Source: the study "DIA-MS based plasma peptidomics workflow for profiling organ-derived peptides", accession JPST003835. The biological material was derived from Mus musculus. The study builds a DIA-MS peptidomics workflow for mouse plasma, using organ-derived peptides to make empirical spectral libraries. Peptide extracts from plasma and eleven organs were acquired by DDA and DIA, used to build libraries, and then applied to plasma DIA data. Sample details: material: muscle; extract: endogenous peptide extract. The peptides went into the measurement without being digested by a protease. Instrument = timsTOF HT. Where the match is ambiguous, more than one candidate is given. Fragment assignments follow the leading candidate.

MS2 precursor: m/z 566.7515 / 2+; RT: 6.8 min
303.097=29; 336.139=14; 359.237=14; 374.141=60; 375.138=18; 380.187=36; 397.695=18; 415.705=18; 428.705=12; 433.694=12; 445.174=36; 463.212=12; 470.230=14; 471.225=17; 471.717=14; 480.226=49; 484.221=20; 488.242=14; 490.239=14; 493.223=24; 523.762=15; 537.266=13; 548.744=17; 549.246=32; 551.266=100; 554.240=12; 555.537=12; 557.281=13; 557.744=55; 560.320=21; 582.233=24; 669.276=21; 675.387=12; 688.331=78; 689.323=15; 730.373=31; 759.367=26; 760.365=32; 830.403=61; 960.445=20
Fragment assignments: 336.139 y3 +STE | 551.266 y5 +SK | 688.331 y6 +H | 759.367 y7 +A | 380.187 y7(2+) | 830.403 y8 +A | 415.705 y8(2+) | 480.226 y9(2+) +E | 303.097 b2 +(ac)-ME | 374.141 b3 +A | 445.174 b4 +A | 582.233 b5 +H | 669.276 b6 +S | 493.223 b9(2+) +KST | 471.225 y9-18(2+) | 471.717 y9-17(2+) | 433.694 b8-18(2+) | 484.221 b9-18(2+) | 554.240 a5 | 557.744 parent-18(2+)
Peptide candidates:
1) (ac)-MEAAHSKSTE: 0.99
Precursor mass error: +1.6 ppm; Matched intensity: 67%; Bond coverage: 8 of 9